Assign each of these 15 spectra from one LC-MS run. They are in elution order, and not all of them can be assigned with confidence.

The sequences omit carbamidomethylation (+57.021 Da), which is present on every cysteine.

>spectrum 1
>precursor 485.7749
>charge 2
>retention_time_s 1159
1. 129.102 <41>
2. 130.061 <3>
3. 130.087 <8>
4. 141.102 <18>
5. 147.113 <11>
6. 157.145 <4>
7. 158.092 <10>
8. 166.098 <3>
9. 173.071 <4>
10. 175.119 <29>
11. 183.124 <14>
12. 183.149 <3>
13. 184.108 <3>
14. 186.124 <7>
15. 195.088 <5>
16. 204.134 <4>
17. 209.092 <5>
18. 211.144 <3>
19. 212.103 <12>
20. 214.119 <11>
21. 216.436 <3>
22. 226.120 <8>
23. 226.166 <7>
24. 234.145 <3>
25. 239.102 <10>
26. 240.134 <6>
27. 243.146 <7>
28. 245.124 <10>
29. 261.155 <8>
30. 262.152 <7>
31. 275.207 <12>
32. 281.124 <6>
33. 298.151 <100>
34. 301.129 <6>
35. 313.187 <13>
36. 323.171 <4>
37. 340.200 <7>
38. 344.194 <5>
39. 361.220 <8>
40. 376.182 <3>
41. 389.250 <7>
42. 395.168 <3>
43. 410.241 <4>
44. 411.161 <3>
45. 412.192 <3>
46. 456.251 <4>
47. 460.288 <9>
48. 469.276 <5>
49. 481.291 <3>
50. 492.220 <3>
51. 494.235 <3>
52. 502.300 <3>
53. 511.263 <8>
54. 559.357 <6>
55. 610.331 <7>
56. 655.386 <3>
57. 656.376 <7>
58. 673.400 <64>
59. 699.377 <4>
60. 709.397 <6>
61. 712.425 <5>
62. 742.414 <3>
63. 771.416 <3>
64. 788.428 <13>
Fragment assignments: none
Call: no confident match

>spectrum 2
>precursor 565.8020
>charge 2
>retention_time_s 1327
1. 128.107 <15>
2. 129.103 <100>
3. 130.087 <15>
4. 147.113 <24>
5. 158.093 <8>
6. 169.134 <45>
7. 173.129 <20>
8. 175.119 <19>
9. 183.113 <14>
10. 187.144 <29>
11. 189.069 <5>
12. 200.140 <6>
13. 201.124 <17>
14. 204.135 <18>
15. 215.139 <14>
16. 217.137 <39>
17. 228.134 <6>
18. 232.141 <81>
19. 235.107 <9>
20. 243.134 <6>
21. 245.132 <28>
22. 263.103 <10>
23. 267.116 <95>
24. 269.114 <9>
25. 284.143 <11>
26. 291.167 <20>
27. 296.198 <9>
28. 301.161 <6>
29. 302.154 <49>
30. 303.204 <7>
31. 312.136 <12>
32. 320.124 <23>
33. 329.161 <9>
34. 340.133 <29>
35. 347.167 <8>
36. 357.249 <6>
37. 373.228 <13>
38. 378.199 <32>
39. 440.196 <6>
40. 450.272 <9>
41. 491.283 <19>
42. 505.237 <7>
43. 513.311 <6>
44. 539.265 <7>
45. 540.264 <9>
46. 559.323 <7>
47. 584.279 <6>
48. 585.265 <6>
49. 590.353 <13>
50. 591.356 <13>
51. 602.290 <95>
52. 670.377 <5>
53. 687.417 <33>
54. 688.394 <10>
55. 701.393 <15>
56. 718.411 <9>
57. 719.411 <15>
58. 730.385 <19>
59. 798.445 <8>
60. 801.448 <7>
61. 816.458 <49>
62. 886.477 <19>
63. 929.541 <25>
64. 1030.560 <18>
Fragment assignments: y6 (602.290), y2 (232.141), b3 (302.154), a2 (217.137), b2 (245.132), y9 (886.477), y7 (730.385), y1 (175.119), b3-H2O (284.143), y3 (347.167), y1-NH3 (158.093), y5 (505.237), y6-H2O (584.279), y6-NH3 (585.265)
Call: LMGVKPTGN(+0.98)GR
Certainty: near certain, 99%

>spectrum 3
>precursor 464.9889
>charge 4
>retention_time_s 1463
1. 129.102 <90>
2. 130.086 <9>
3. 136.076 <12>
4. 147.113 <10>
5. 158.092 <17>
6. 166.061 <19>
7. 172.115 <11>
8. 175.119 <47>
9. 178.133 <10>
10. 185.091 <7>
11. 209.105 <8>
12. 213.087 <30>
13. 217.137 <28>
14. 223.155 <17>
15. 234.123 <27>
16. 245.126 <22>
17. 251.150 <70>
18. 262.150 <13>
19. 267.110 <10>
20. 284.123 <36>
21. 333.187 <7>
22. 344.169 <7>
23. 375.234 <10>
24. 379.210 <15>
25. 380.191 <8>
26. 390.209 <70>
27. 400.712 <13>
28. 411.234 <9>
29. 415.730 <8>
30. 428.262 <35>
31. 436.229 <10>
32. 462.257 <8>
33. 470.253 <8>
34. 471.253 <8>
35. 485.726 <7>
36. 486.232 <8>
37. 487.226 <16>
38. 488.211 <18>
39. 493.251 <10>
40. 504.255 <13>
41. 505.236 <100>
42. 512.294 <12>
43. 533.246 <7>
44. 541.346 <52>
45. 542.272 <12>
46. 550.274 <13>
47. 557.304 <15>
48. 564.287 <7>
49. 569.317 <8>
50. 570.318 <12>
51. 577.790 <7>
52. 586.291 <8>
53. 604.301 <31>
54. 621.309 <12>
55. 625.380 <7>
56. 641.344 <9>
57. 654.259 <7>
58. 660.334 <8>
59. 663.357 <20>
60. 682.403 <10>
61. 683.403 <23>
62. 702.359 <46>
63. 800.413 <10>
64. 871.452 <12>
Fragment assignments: y5 (505.236), y4 (390.209), b2 (251.150), y1 (175.119), internal-APD (284.123), y6 (604.301), internal-PD (213.087), y2-NH3 (245.126), b6 (663.357), y5-NH3 (488.211), y1-NH3 (158.092), a2 (223.155), y5-H2O (487.226), b3 (379.210), y2 (262.150), b7 2+ (400.712), b8 (871.452), b10 2+ (542.272), b8 2+ (436.229), b7 (800.413), y6-H2O (586.291), internal-HA (209.105), b5 (564.287), internal-PD-CO (185.091), b11 2+ (577.790), y3 (333.187)
Call: LHQANVHAPDAVVN(+0.98)GASR
Certainty: very likely, 90%

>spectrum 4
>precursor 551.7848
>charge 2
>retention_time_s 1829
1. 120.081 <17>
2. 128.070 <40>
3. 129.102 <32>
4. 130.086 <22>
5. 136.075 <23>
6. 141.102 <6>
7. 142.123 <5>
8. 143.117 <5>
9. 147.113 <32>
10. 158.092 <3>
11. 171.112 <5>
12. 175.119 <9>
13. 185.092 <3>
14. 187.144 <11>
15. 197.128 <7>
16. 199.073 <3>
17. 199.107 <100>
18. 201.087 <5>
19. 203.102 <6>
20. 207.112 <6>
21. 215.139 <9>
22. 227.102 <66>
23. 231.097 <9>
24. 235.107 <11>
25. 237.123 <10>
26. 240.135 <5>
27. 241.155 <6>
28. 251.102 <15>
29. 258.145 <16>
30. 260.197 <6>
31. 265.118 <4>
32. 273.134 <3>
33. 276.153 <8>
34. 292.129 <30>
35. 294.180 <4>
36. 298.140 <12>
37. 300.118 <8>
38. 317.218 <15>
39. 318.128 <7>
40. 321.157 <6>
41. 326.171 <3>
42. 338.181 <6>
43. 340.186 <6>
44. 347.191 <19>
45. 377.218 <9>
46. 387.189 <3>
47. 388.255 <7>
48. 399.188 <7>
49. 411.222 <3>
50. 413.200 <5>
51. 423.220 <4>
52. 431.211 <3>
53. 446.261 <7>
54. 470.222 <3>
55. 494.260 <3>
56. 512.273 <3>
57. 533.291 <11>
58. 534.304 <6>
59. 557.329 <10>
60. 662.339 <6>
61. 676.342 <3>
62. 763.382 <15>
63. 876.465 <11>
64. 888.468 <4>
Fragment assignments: a2 (199.107), b2 (227.102), y1 (147.113), y1-H2O (129.102), y1-NH3 (130.086), y3 (347.191), y2-H2O (258.145), y7 (763.382), internal-LT-CO (187.144), y5 (533.291), y8 (876.465), internal-LT (215.139), internal-TE (231.097), internal-TES-H2O (300.118), y2 (276.153), y4 (446.261), internal-TES (318.128), internal-LT-H2O (197.128), b3 (340.186), internal-TE-CO (203.102), y6 (662.339), internal-AE (201.087), internal-VA (171.112), internal-VA-CO (143.117), b4-H2O (423.220), internal-LTES (431.211), internal-ESVA (387.189)
Call: (+26.02)-AELTESVAEK
Certainty: very likely, 85%

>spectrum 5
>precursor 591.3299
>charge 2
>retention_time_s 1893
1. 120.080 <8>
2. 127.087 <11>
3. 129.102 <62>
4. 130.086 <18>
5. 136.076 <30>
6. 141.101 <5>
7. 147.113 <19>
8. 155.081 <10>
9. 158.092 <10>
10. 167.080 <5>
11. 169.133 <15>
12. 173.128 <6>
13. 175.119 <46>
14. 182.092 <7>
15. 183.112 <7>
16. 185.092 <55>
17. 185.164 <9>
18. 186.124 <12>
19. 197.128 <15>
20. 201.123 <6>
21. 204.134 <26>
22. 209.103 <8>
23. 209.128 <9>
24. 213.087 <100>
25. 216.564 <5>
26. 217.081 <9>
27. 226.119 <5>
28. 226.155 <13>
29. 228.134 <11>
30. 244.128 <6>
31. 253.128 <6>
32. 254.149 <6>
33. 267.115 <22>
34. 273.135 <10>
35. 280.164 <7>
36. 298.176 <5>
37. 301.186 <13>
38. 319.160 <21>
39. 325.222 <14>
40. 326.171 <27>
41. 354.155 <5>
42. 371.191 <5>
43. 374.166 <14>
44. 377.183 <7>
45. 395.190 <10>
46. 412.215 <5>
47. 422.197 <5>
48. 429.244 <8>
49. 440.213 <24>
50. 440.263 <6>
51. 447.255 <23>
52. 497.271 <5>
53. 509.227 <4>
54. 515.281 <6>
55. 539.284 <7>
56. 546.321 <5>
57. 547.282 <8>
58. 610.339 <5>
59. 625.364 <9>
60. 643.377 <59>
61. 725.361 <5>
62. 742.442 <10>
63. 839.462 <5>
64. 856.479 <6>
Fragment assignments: b2 (213.087), y1-H2O (129.102), y6 (643.377), a2 (185.092), b3 (326.171), y2 (204.134), b4 (440.213), y4 (447.255), y3 (319.160), y1 (147.113), y1-NH3 (130.086), internal-VP-CO (169.133), internal-VP (197.128), internal-PVK (325.222), y2-H2O (186.124), internal-LN (228.134), y7 (742.442), y6-H2O (625.364), y4-H2O (429.244), b5 (539.284), internal-KD (244.128), y8 (856.479), y8-NH3 (839.462), a3 (298.176), a4 (412.215), y5 (546.321), internal-PVKDG (497.271)
Call: (+26.02)-ADLNVPVKDGK
Certainty: very likely, 90%

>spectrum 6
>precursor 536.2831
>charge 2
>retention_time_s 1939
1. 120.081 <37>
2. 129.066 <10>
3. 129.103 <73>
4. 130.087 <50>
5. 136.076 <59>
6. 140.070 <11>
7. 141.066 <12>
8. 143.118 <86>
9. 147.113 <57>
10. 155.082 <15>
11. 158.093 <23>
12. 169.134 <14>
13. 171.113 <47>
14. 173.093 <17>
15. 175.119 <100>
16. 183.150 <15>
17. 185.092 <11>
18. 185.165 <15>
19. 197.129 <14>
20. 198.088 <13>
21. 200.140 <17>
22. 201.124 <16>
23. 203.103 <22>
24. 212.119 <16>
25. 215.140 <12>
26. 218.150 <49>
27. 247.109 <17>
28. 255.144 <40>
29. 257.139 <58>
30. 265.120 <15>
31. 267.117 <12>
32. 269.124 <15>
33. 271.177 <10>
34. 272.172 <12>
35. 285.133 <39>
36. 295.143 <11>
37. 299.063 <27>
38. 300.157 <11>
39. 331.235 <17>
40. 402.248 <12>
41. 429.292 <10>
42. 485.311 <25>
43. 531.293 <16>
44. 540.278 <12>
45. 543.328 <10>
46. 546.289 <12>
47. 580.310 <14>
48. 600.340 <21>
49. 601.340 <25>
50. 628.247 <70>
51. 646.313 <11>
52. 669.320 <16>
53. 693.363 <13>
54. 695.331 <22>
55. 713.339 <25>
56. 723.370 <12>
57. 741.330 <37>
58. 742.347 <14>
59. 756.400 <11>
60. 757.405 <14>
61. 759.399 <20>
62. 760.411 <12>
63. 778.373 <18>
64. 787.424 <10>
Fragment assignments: y1-H2O (129.103), b6 (628.247), a2 (257.139), y1 (147.113), y1-NH3 (130.087), y2 (218.150), b2 (285.133), Imm-F (120.081), b7 (741.330), a7 (713.339), y2-H2O (200.140), y3 (331.235), y2-NH3 (201.124), y8 (787.424)
Call: HFGN(+0.98)GNILAK
Certainty: likely, 70%
Alternative assignments: HFGNGN(+0.98)ILAK, long shot, 25%

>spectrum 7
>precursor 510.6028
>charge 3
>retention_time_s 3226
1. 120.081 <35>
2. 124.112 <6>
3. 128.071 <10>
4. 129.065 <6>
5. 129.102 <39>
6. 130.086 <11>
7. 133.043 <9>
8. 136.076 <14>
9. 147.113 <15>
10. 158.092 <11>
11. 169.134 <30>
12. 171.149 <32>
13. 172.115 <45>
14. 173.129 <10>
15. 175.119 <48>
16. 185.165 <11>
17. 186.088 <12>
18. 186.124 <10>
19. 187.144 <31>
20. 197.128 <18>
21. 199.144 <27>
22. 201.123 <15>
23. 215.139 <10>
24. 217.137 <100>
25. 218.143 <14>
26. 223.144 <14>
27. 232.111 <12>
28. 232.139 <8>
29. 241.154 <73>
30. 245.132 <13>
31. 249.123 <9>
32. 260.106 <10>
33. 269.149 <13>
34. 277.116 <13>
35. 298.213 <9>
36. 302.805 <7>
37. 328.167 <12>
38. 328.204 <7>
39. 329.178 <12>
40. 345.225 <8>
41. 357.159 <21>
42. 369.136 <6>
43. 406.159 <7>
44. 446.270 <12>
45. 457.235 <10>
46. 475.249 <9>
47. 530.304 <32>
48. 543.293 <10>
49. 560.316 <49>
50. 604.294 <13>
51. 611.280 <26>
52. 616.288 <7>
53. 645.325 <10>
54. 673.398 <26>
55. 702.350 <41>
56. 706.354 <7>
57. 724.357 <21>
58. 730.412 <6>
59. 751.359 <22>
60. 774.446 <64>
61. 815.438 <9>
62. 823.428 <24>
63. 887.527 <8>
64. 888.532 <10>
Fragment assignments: y1 (175.119), y7 (702.350), y5 (530.304), y1-NH3 (158.092), y6 (645.325), y8 (815.438), Imm-C(cam) (133.043), y2 (232.139), y3 (345.225), b5 (616.288), y3-NH3 (328.204)
Call: MKPVCVLGN(+0.98)GQLGR
Certainty: very likely, 90%

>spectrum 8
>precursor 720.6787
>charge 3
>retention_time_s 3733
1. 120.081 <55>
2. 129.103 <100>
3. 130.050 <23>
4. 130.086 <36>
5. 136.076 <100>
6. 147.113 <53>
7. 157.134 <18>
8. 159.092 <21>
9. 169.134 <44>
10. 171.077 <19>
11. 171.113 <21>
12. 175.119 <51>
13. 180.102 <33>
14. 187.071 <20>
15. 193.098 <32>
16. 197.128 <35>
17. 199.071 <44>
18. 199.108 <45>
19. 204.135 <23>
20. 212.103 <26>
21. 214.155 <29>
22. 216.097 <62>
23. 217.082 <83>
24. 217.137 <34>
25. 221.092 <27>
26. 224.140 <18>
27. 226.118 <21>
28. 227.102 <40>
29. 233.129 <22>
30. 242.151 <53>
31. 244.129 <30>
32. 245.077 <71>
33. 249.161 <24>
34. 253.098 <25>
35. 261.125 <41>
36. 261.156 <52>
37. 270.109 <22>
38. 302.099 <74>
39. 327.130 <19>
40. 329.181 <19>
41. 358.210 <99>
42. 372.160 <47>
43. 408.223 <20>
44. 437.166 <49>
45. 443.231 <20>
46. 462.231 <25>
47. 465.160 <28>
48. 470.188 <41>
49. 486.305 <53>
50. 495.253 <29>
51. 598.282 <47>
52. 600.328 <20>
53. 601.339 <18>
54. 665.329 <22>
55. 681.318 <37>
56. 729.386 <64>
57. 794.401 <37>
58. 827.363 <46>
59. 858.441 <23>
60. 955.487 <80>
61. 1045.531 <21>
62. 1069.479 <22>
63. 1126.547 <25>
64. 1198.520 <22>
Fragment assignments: Imm-Y (136.076), y1-H2O (129.103), y3 (358.210), a2 (217.082), y9 (955.487), b3 (302.099), b2 (245.077), y7 (729.386), y1 (147.113), y4 (486.305), y2 (261.156), a4 (437.166), internal-PEGADK (598.282), internal-PEGAD (470.188), y1-NH3 (130.086), y2-NH3 (244.129), b4 (465.160), y11 (1126.547), y8 (858.441), internal-LQS (329.181)
Call: N(+0.98)EGYLQSQLGNPEGADKPNK
Certainty: near certain, 98%

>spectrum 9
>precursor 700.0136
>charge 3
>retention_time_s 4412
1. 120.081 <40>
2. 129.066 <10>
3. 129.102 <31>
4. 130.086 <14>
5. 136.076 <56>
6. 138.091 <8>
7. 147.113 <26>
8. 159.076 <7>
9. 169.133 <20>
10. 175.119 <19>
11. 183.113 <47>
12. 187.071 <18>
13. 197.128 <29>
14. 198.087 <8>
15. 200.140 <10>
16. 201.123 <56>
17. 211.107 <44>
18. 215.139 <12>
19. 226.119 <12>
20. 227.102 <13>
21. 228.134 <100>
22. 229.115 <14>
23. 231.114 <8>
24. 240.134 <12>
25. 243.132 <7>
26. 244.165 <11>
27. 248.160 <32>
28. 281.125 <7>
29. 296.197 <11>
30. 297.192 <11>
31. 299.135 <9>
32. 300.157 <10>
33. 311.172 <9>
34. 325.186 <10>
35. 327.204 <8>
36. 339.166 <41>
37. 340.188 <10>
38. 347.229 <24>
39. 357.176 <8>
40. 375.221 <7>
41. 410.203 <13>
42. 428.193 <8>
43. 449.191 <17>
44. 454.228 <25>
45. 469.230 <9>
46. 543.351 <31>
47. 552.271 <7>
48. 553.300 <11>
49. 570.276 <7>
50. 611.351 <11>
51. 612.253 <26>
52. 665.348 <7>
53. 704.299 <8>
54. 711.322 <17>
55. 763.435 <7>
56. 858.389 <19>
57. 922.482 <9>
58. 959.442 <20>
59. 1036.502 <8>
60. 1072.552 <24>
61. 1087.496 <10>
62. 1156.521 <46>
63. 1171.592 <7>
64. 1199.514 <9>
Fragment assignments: a2 (201.123), Imm-Y (136.076), b2-H2O (211.107), b3-H2O (339.166), Imm-F (120.081), y2 (248.160), y5 (543.351), y1-H2O (129.102), y1 (147.113), y3 (347.229), y1-NH3 (130.086), b2 (229.115), b4-H2O (410.203), y4-NH3 2+ (215.139), internal-PVV (296.197), b3 (357.176), y7 (763.435)
Call: EVQAMTERN(+0.98)GFAGYPVVTK
Certainty: very likely, 90%

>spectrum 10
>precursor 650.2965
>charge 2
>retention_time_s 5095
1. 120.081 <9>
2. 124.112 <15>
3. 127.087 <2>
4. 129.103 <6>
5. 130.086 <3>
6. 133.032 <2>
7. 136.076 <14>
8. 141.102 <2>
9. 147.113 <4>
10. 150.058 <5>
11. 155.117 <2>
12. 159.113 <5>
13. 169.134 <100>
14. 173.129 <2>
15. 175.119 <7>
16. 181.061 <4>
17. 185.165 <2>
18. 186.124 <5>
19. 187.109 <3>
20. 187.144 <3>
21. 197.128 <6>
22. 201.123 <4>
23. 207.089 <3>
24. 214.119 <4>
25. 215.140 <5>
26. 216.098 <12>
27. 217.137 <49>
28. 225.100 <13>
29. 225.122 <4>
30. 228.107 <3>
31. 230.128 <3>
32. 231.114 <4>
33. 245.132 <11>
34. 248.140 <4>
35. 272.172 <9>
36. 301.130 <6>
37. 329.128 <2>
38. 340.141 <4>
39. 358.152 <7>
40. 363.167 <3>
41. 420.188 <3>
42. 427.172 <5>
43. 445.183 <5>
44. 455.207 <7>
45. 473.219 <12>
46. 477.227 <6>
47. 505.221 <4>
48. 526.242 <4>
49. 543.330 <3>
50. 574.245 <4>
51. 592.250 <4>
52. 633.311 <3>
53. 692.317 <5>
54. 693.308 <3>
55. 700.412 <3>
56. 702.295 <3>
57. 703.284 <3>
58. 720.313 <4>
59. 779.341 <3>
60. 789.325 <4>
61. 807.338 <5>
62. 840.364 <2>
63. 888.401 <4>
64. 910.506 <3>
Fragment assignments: a2 (217.137), Imm-Y (136.076), y4 (473.219), b2 (245.132), Imm-F (120.081), y4-H2O (455.207), internal-GYH (358.152), y1 (150.058), internal-GYHS (445.183), internal-FGYH (505.221), b9 2+ (526.242), internal-SQF (363.167), y6 (693.308), internal-SQFG (420.188), y7 (840.364)
Call: LMSQFGYHSVM
Certainty: likely, 75%

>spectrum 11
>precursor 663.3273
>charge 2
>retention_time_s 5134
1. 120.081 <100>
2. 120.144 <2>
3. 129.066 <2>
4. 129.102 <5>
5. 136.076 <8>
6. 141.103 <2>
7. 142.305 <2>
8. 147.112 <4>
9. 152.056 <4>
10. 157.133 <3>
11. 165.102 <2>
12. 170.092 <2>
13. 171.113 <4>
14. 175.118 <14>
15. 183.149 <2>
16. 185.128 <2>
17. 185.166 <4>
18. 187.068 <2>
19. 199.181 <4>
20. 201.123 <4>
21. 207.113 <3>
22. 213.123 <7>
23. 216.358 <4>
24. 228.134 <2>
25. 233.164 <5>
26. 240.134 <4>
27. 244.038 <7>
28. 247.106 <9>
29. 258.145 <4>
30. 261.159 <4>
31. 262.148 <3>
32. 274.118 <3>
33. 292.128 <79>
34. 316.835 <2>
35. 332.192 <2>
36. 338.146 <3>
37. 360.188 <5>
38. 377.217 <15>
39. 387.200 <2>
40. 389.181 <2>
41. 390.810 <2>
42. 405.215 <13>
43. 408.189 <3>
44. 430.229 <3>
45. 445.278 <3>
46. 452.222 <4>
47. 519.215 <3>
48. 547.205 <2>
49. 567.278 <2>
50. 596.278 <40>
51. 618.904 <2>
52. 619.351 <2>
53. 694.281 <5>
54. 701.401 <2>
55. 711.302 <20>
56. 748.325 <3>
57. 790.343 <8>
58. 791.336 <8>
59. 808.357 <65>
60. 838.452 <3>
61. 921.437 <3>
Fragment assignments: Imm-F (120.081), b3 (292.128), y7 (808.357), y5 (596.278), y6 (711.302), a4 (377.217), y1 (175.118), b4 (405.215), y7-H2O (790.343), Imm-Y (136.076), y7-NH3 (791.336), y6-NH3 (694.281), internal-FL-CO (233.164), y8-H2O 2+ (452.222), internal-FL (261.159), y3-NH3 (408.189), b3-H2O (274.118), y8 (921.437), y2 (262.148), b4-H2O (387.200)
Call: SGFLIPN(+0.98)GNYSR
Certainty: near certain, 98%

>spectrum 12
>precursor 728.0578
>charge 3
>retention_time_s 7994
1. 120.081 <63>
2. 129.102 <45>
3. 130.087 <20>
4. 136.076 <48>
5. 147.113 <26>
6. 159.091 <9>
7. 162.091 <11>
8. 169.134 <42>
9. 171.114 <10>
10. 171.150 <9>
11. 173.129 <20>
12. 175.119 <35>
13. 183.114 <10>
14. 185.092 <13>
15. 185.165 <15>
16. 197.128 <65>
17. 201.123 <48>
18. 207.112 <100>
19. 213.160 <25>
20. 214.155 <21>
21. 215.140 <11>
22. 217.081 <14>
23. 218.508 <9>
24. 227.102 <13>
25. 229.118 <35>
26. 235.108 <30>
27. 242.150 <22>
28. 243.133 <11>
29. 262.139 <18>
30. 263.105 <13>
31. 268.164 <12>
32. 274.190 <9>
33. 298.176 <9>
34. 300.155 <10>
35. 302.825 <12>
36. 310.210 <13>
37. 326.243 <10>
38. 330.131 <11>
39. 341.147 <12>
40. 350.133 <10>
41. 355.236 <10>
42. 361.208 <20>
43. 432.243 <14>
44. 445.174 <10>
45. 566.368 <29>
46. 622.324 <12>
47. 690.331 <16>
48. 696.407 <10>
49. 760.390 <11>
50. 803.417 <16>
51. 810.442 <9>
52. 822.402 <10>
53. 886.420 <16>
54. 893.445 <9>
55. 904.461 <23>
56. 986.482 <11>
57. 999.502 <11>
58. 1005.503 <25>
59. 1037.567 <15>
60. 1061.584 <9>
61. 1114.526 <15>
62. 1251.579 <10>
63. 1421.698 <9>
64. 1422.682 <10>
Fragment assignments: b2 (197.128), y1-H2O (129.102), a2 (169.134), b5 (566.368), y1 (147.113), y9 (1005.503), y8 (904.461), y1-NH3 (130.087), y3 (361.208), y2 (262.139), y6 (690.331), y7 (803.417), y4 (432.243), b3 (310.210), internal-PEN (341.147), internal-EEA (330.131), y14 2+ (760.390), internal-EAV (300.155)
Call: (+26.02)-LGLKQPENATVTTLEEAVDK
Certainty: very likely, 90%

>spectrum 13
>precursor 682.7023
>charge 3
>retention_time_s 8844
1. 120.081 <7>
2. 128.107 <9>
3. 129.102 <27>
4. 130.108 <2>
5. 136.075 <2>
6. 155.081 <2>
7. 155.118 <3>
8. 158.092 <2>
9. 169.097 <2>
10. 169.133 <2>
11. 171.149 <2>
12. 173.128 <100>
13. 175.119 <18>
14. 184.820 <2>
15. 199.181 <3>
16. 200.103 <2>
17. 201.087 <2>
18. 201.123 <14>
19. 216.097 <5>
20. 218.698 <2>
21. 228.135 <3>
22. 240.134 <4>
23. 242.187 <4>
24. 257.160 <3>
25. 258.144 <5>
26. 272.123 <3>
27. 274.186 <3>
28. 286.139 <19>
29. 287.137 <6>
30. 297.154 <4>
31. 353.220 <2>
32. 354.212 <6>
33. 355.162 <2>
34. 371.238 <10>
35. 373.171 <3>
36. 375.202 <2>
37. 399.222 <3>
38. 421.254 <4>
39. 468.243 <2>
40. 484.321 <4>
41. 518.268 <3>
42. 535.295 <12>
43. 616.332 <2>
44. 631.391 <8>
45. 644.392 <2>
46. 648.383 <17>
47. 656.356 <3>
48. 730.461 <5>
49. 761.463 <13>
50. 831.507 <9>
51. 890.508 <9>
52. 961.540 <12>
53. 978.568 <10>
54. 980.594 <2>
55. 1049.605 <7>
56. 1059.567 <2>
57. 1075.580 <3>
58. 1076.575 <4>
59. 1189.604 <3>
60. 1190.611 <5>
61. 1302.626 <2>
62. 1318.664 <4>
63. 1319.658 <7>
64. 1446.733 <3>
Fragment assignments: a2 (173.128), internal-GDL (286.139), y1 (175.119), y5 (648.383), b2 (201.123), y6 (761.463), y8 (961.540), y4 (535.295), y7 (890.508), Imm-F (120.081), y11 (1319.658), y10 (1190.611), b3 (258.144), internal-LK (242.187), y9 (1076.575), y3 (421.254), b3-H2O (240.134), internal-IN (228.135), y2 (274.186), internal-VGD (272.123), internal-GDLL (399.222), y2-NH3 (257.160), y4-NH3 (518.268), b4 (373.171), y1-NH3 (158.092), b5-H2O (468.243), internal-AE (201.087), y11-NH3 (1302.626), internal-INF (375.202), b4-H2O (355.162)
Call: TVGDLLKENN(+0.98)AEIINFVR
Certainty: very likely, 85%
Alternative assignments: TVGDLLKEN(+0.98)NAEIINFVR, long shot, 15%

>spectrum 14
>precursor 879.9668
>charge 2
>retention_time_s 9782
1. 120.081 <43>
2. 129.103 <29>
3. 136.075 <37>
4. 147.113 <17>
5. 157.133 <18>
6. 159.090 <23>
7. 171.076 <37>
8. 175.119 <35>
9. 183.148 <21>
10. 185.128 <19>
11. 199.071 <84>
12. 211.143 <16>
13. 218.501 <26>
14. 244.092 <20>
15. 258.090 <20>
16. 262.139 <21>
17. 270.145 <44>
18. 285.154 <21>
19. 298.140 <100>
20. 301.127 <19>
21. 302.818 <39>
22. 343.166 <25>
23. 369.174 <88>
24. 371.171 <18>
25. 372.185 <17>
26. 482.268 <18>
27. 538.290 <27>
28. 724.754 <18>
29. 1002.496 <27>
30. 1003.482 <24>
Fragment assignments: b3 (298.140), b4 (369.174), b2 (199.071), a3 (270.145), a2 (171.076), Imm-Y (136.075), y1-H2O (129.103), y4 (538.290), internal-NAV (285.154), y2 (262.139), internal-QD (244.092), internal-AL (185.128), internal-AL-CO (157.133), y1 (147.113)
Call: (+26.02)-DGVALINAVQDVYLDK
Certainty: toss-up, 40%

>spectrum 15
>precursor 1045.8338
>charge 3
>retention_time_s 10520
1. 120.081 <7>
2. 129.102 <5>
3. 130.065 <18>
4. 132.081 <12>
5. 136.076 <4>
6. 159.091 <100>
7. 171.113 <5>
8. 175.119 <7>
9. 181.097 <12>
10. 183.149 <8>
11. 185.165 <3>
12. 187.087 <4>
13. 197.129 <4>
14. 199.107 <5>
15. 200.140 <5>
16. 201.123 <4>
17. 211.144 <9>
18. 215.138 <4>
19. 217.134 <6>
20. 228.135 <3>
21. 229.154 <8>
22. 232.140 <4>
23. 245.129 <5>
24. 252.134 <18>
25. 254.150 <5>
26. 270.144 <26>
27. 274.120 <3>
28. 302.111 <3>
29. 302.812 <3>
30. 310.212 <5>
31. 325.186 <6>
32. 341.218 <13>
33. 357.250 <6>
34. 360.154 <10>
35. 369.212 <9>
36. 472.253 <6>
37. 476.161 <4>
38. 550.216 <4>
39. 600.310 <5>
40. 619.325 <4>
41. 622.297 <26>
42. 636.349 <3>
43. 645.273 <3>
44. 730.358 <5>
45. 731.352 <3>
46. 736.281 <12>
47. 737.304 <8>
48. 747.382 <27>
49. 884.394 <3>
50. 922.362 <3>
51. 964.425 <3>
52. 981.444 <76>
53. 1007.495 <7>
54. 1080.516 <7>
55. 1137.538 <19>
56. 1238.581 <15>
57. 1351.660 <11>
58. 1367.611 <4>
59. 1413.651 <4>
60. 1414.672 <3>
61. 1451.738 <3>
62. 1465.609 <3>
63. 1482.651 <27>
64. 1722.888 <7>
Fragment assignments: Imm-W (159.091), y9 (981.444), b13 (1482.651), b6 (747.382), y6 (622.297), y11 (1137.538), y12 (1238.581), y13 (1351.660), internal-PFD (360.154), internal-PL (211.144), internal-PL-CO (183.149), Imm-F (120.081), y1 (175.119), b8 (1007.495), y10 (1080.516), a2 (217.134), b4 (472.253), internal-PLN (325.186), internal-PLNFQ (600.310), b2 (245.129), b6-NH3 (730.358), internal-GVP (254.150), internal-LN-CO (200.140), internal-VP (197.129), internal-PYSSD (550.216), Imm-Y (136.076), b5 (619.325), internal-IT (215.138), y2 (232.140), b12 (1367.611), y8 (884.394), internal-LN (228.135), b13-NH3 (1465.609), y9-NH3 (964.425)
Call: FPLNFQPYSSDADW(+15.99)VITGVPFDMATSGR isolated at M+1
Certainty: likely, 80%

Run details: The study covers Candida albicans and Proteus mirabilis HI4320. Conditions of this sample: strain: HI4320; medium: KBM cell culture medium; treatment: none (unconditioned medium); time: 5 h. Cleavage enzyme: trypsin. Tandem mass spectra were obtained on Q Exactive HF.